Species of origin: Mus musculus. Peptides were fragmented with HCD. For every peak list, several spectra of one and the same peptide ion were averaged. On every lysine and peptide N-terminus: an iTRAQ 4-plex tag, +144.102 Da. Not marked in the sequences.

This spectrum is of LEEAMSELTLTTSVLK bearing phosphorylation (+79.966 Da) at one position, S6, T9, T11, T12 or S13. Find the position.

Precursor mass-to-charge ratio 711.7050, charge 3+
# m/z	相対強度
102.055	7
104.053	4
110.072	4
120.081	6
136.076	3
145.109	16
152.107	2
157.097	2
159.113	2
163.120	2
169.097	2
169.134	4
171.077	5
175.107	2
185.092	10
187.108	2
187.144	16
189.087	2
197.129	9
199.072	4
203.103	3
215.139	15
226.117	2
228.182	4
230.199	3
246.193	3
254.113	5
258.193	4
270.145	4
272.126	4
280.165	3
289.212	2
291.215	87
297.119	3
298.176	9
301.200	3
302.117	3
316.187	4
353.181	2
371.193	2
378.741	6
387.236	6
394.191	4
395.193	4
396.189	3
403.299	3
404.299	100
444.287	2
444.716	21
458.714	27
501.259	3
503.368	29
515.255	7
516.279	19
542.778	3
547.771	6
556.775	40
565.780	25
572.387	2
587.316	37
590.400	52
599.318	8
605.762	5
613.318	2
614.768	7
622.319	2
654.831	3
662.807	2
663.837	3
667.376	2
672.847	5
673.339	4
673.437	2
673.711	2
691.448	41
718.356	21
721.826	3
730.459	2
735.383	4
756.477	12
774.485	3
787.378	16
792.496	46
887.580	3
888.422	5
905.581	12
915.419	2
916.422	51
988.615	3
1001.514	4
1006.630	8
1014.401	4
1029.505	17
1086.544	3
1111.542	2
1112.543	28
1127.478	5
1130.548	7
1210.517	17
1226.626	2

The answer is S6, corresponding to LEEAMS(+79.97)ELTLTTSVLK. Putting the modification on S6 matches y8 at 1006.630, b7 at 1014.401 and b8 at 1127.478; putting it on T9 does not. The evidence from y6 at 792.496, y7 at 905.581 and y8 at 1006.630 fits S6 and not T11. What is seen for y5 at 691.448, y6 at 792.496 and y7 at 905.581 fits S6 and does not fit T12.

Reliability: 0.99
Fragment annotation: 291.215 (y1 +K), 404.299 (y2 +L), 503.368 (y3 +V), 590.400 (y4 +S), 691.448 (y5 +T), 792.496 (y6 +T), 905.581 (y7 +L), 1006.630 (y8 +T), 258.193 (b1 +L), 387.236 (b2 +E), 516.279 (b3 +E), 587.316 (b4 +A), 718.356 (b5 +M), 1014.401 (b7 +S(+79.97)E), 1127.478 (b8 +L), 572.387 (y4-H2O), 673.437 (y5-H2O), 774.485 (y6-H2O), 444.287 (y7-H2O 2+), 988.615 (y8-H2O), 787.378 (b6-H3PO4), 916.422 (b7-H3PO4), 1029.505 (b8-H3PO4), 1130.548 (b9-H3PO4), 1210.517 (b9-H2O), 230.199 (a1), 159.113 (internal SV-CO), 169.097 (internal SV-H2O), 171.077 (internal TS-H2O), 175.107 (internal TT-CO), 185.092 (internal TT-H2O), 187.108 (internal SV), 187.144 (internal LT-CO), 189.087 (internal TS), 197.129 (internal LT-H2O), 203.103 (internal TT), 215.139 (internal LT), 298.176 (internal TLT-H2O), 316.187 (internal TLT), 102.055 (E immonium), 104.053 (M immonium), 145.109 (intact tag)